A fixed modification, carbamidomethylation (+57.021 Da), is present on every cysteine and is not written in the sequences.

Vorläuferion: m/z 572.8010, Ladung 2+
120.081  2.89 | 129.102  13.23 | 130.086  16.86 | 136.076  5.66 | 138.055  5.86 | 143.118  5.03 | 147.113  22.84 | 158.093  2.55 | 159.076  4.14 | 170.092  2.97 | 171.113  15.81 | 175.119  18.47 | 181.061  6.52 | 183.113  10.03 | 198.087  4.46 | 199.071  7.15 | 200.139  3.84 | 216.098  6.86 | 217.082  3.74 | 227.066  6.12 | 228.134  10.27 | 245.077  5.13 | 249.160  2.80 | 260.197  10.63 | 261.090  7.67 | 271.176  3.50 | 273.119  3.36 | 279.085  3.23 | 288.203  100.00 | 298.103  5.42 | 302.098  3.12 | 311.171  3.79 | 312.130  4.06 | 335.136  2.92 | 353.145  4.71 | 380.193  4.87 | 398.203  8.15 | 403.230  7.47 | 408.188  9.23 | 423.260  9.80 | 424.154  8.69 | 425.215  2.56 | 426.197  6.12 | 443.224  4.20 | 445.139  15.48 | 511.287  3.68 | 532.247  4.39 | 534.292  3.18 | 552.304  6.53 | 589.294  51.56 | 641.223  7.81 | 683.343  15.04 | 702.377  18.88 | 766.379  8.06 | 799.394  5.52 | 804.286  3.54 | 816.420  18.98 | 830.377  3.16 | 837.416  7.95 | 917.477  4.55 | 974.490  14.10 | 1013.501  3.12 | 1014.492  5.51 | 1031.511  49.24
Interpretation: IGGTNLGEDIR
Chance of being right: 99%
Modified residues: none; Chemical formula: C47H81N15O18; Monoisotopic mass: 1143.5884 Da; Share of listed intensity explained: 61%; Neutral mass: 1143.587 Da; Termini: one end was not made by the enzyme; Order not shown by the fragments: G7-E8
Fragment assignments: a2 = 143.118, y1-NH3 = 158.093, GT internal = 159.076, b2 = 171.113, y1 = 175.119, TN-H2O internal = 198.087, a3 = 200.139, TN internal = 216.098, ED-CO internal = 217.082, ED-H2O internal = 227.066, b3 = 228.134, ED internal = 245.077, y2-NH3 = 271.176, GTN internal = 273.119, y2 = 288.203, GED internal = 302.098, b4-H2O = 311.171, y3 = 403.230, b5-H2O = 425.215, b5-NH3 = 426.197, b5 = 443.224, y5 = 589.294, y6 = 702.377, y7-NH3 = 799.394, y7 = 816.420, y8 = 917.477, y9 = 974.490, y10-H2O = 1013.501, y10-NH3 = 1014.492, y10 = 1031.511

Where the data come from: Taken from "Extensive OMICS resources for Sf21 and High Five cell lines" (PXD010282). Species in the dataset: Spodoptera frugiperda and Trichoplusia ni. Sample conditions: strain: Sf21; material: cells; extract: tryptic peptides, high pH reversed-phase prefractionated; method: MaxQuant Andromeda peak list, HCD FTMS. The digestion used trypsin. Peaks come from MaxQuant's processed lists, in which most multiply charged fragments are given as 1+.